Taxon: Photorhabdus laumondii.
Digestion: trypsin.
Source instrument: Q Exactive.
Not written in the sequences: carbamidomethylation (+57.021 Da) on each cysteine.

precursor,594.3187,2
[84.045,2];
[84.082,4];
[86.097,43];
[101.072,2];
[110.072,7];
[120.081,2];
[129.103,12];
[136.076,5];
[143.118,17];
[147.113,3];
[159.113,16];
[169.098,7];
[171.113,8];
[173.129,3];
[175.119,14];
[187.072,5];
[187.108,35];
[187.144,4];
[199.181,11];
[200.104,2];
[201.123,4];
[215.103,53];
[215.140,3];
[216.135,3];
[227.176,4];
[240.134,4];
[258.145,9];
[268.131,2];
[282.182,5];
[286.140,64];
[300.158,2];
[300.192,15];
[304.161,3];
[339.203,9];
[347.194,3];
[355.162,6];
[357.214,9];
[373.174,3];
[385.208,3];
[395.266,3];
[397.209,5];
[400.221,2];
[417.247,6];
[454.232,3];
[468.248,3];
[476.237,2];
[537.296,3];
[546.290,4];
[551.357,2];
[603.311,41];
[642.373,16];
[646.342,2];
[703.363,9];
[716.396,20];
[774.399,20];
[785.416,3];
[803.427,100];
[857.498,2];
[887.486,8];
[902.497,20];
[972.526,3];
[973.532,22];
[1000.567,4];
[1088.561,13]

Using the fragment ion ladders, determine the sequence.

The precursor's neutral mass is 1186.623 Da, given m/z 594.3187 and charge 2+.

y ions, from the C-terminus, starting at water plus a proton (19.018):
y1 175.119: +156.101 = R
y2 304.161: +129.042 = E
y3 417.247: +113.086 = L/I
y4 546.290: +129.043 = E
y5 603.311: +57.021 = G
y6 716.396: +113.085 = L/I
y7 803.427: +87.031 = S
y8 902.497: +99.070 = V
y9 973.532: +71.035 = A
y10 1088.561: +115.029 = D
Last y ion to whole peptide (MH+): 99.07 = V

b series, read from the N-terminus, beginning at a proton (1.007):
b2 215.103: +214.096 = a gap consistent with D + V
b3 286.140: +71.037 = A
b4 385.208: +99.068 = V

VDAVSLGEIER is the matched peptide, and its calculated mass is 1186.619 Da. Note that the steps do not separate L from I.

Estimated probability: 99%
Peak identities: y1 (175.119), y2 (304.161), y3 (417.247), y4 (546.290), y5 (603.311), y6 (716.396), y7 (803.427), y8 (902.497), y9 (973.532), y10 (1088.561), b2 (215.103), b3 (286.140), b4 (385.208), y3-NH3 (400.221), y7-H2O (785.416), b3-H2O (268.131), b5-H2O (454.232), a2 (187.108), a3 (258.145), a4 (357.214), internal-AV-CO (143.118), internal-AV (171.113), internal-SL-CO (173.129), internal-DA (187.072), internal-SL (201.123), internal-VSL-H2O (282.182), internal-LGE (300.158), internal-VSL (300.192), internal-DAVS (373.174), E-H2O immonium (84.045), L/I immonium (86.097)